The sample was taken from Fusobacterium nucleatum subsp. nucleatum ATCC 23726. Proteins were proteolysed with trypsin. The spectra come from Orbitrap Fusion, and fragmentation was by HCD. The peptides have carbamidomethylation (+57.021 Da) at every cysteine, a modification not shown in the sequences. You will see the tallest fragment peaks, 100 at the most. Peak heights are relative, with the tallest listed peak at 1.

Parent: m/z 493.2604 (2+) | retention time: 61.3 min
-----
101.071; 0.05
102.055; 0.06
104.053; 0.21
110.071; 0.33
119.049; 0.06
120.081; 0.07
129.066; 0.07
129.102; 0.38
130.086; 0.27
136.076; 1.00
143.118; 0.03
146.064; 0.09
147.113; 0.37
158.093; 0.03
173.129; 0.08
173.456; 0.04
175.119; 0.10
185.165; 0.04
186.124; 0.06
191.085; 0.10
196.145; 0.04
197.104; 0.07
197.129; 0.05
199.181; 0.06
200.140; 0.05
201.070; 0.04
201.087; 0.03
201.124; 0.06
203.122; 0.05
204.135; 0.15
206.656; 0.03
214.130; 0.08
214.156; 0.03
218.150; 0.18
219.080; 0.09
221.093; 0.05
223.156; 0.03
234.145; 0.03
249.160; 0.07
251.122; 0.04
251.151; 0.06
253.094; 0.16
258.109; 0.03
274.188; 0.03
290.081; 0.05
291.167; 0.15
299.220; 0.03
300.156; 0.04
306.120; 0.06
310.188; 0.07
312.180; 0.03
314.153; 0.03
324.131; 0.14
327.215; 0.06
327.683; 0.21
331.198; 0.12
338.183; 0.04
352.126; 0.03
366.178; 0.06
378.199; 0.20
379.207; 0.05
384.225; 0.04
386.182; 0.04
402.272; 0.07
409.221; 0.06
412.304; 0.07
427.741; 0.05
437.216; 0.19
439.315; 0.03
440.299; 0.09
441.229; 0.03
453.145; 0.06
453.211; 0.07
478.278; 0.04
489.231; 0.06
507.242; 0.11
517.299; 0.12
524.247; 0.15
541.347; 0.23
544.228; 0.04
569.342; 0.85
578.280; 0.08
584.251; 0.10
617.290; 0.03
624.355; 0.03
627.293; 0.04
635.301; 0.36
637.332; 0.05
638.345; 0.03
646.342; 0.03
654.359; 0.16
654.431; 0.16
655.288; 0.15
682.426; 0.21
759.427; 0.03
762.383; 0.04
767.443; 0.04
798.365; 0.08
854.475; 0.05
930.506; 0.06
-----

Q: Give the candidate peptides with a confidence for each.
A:
* MSLHDAIAK (confidence 0.99)

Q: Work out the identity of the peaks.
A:
  104.053 imm. M
  110.071 imm. H
  129.102 y1-18
  130.086 y1-17
  147.113 y1
  191.085 a2
  200.140 y2-18
  201.070 b2-18
  201.124 y2-17
  218.150 y2
  219.080 b2
  300.156 DAI internal
  314.153 b3-18
  324.131 HDA internal
  327.683 y6(2+)
  338.183 SLH internal
  366.178 LHD internal
  384.225 y7(2+)
  402.272 y4
  427.741 y8(2+)
  437.216 LHDA internal
  453.211 SLHD internal
  517.299 y5
  584.251 b5
  627.293 a6
  637.332 y6-17
  654.359 y6
  655.288 b6
  767.443 y7
  854.475 y8

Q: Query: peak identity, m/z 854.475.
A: What appears at m/z 854.475 is y8, namely the last 8 residues (SLHDAIAK), charge 1+.